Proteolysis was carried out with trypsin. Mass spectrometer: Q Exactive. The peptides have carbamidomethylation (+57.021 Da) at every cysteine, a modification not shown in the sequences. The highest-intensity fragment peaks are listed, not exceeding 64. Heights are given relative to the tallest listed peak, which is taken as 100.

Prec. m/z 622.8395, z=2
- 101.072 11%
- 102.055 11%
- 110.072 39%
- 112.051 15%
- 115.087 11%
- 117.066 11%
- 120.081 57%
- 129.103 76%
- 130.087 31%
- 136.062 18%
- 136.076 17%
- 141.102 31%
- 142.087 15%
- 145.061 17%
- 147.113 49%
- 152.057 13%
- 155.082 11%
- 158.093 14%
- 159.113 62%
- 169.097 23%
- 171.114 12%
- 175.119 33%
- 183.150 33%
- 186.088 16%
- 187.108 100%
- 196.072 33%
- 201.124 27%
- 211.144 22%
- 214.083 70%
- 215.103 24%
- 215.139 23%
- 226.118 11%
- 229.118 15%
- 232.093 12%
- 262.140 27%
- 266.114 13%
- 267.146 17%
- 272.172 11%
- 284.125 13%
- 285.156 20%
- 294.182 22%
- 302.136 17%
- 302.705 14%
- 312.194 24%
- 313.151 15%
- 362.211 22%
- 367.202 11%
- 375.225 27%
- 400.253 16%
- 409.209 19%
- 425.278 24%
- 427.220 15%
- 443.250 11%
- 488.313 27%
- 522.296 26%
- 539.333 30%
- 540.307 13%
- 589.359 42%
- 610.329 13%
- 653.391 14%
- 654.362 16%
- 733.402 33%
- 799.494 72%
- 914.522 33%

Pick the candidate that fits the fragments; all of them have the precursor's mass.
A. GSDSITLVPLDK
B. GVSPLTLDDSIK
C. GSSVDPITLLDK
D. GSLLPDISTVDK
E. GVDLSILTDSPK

GSSVDPITLLDK, labeled C. The b and y ions that match come to 4 for A, 1 for B, 10 for C, 3 for D and 1 for E.

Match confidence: 99%
Peak assignments: 129.103 y1-H2O | 799.494 y7 | 214.083 b3-H2O | 147.113 y1 | 589.359 y5 | 914.522 y8 | 130.087 y1-NH3 | 262.140 y2 | 488.313 y4 | 375.225 y3 | 425.278 int PITL | 312.194 int PIT | 294.182 int PIT-H2O | 302.136 int SVD | 145.061 b2 | 400.253 y7++ | 427.220 int DPIT | 313.151 b4-H2O | 653.391 int PITLLD | 284.125 int SVD-H2O | 232.093 b3 | 443.250 int TLLD | 117.066 a2